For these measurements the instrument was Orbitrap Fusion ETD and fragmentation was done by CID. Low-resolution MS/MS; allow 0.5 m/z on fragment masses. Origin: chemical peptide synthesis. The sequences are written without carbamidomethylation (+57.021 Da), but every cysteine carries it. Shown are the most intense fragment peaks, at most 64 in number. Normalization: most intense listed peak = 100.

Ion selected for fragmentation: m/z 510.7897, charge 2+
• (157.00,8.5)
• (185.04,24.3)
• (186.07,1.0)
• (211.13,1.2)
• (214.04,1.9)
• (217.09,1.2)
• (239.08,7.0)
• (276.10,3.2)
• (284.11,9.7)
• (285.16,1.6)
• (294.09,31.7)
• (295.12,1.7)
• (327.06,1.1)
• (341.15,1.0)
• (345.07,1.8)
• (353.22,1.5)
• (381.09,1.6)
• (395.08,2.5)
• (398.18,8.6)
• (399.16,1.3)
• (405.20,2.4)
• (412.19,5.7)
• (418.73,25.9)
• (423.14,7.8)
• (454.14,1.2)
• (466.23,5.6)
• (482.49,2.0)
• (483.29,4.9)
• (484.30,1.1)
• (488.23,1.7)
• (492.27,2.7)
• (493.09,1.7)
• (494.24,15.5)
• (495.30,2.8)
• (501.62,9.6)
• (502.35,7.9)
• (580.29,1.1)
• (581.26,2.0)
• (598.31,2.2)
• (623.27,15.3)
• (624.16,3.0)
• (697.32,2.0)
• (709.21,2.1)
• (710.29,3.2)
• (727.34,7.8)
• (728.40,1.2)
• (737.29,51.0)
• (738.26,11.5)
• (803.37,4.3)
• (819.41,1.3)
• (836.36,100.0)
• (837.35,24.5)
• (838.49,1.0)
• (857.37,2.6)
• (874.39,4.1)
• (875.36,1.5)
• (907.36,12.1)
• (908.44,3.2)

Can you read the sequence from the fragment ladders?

For precursor m/z 510.7897 and charge 2+: neutral mass 1019.565 Da.

y ions: C-terminus first, starting mass water plus a proton (19.018):
y2 294.09: +275.07 = possibly C(+57.02) + D, or F + K/Q, or K/Q + M(+15.99)
y3 423.14: +129.05 = E
y5 623.27: +200.13 = possibly A + E, or L/I + S, or T + V
y6 737.29: +114.02 = N
y7 836.36: +99.07 = V
y8 907.36: +71.00 = A
Step from the last y ion to MH+: 113.21 = L/I

b ladder (N-terminus first), start = proton (1.007):
b2 185.04: +184.03 = possibly A + L/I, or P + S
b3 284.11: +99.07 = V
b4 398.18: +114.07 = N
b6 598.31: +200.13 = possibly A + E, or L/I + S, or T + V
b7 727.34: +129.03 = E
b8 874.39: +147.05 = F
Whole peptide (MH+, less water) minus the last b ion: 128.17 = K/Q

Combined: LAVN(200.13 Da)EF(K/Q). These steps give only the mass of each gap. Any L could be I.

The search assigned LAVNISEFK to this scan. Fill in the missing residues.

200.13: IS, 200.116 by calculation
Calculated mass 1019.565 Da; observed 1019.565 Da.

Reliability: near certain
Peak annotations: 157.00 = a2 | 185.04 = b2 | 276.10 = y2-18 | 284.11 = b3 | 294.09 = y2 | 398.18 = b4 | 399.16 = b4 isotope | 405.20 = y3-18 | 418.73 = y7^2 | 423.14 = y3 | 483.29 = a5 | 492.27 = y4-18 | 494.24 = b5-17 | 495.30 = b5-17 isotope | 501.62 = p-18^2 | 581.26 = b6-17 | 598.31 = b6 | 623.27 = y5 | 624.16 = y5 isotope | 710.29 = b7-17 | 727.34 = b7 | 728.40 = b7 isotope | 737.29 = y6 | 738.26 = y6 isotope | 836.36 = y7 | 837.35 = y7 isotope | 857.37 = b8-17 | 874.39 = b8 | 875.36 = b8 isotope | 907.36 = y8 | 908.44 = y8 isotope